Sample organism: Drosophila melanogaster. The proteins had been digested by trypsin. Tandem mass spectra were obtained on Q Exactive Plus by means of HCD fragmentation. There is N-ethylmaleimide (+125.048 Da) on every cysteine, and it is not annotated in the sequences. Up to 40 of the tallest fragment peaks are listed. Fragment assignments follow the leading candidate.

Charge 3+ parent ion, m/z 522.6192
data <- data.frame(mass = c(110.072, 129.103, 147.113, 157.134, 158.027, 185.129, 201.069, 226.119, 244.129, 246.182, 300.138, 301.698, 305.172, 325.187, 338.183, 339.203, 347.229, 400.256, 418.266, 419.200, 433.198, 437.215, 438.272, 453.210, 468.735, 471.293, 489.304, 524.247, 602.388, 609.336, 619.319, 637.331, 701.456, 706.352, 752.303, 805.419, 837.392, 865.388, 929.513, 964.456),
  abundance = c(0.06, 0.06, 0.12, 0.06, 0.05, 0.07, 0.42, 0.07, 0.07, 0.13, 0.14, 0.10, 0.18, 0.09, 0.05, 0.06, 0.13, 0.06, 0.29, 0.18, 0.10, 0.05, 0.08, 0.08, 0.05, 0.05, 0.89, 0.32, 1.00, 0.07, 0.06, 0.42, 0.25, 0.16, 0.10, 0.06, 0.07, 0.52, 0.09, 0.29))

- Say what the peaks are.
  {"110.072": "imm H", "129.103": "y(1)-H2O", "147.113": "y(1)", "157.134": "int AL-CO", "185.129": "int AL", "226.119": "int AAT-H2O", "244.129": "int AAT", "246.182": "y(2)", "301.698": "y(6)++", "338.183": "b(3)", "347.229": "y(3)", "400.256": "y(4)-H2O", "418.266": "y(4)", "433.198": "b(7)++", "437.215": "int LHDA", "453.210": "b(4)", "471.293": "y(5)-H2O", "489.304": "y(5)", "524.247": "b(5)", "602.388": "y(6)", "609.336": "a(6)", "619.319": "b(6)-H2O", "637.331": "b(6)", "701.456": "y(7)", "837.392": "a(7)", "865.388": "b(7)", "929.513": "y(8)", "964.456": "b(8)"}

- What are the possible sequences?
  SLHDALCVLAATVK (prob. 0.99)

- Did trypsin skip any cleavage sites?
  None were missed.